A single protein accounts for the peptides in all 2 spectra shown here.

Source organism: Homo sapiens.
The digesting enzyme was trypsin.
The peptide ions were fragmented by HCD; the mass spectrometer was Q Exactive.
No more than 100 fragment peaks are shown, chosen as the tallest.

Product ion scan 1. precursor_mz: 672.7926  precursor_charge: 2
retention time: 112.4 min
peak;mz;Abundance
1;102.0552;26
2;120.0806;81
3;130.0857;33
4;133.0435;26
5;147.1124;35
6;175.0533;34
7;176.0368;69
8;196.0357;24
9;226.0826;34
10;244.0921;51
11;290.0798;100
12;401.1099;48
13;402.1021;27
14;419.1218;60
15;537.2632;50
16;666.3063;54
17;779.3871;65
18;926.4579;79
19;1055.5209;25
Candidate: [+27.9949]-M[+15.9949]NEFLENFEK
Match probability: 0.90
Fragment ions: 290.0798 [b2]; 120.0806 [immonium F]; 926.4579 [y7]; 176.0368 [b1]; 779.3871 [y6]; 419.1218 [b3]; 666.3063 [y5]; 244.0921 [int. NE]; 537.2632 [y4]; 401.1099 [b3-18]; 147.1124 [y1]; 226.0826 [b2-64]; 130.0857 [y1-17]; 102.0552 [immonium E]

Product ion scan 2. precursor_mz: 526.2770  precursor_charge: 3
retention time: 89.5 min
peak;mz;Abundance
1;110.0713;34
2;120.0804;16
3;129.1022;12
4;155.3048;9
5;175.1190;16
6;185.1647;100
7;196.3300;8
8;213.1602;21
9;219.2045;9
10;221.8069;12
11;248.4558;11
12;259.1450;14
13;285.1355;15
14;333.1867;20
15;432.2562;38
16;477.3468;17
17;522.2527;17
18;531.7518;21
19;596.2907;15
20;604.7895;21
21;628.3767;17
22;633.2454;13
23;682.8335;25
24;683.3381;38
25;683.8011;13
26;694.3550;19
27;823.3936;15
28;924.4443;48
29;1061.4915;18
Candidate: LVGVFHTEYGALN[+0.9840]R
Match probability: 0.95
Fragment ions: 185.1647 [a2]; 924.4443 [y8]; 683.3381 [y12^2+ 13C]; 110.0713 [immonium H]; 682.8335 [y12^2+]; 604.7895 [y10^2+]; 213.1602 [b2]; 694.3550 [y6]; 522.2527 [y9-18^2+]; 120.0804 [immonium F]; 175.1190 [y1]; 823.3936 [y7]; 285.1355 [int. FH]

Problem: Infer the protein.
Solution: Protein NipSnap homolog 3A (NIPSNAP3A, Q9UFN0).

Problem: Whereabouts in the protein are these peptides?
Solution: MNEFLENFEK (49-58), LVGVFHTEYGALNR (180-193).

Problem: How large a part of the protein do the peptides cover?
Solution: 24 of 247 residues, which is 10%.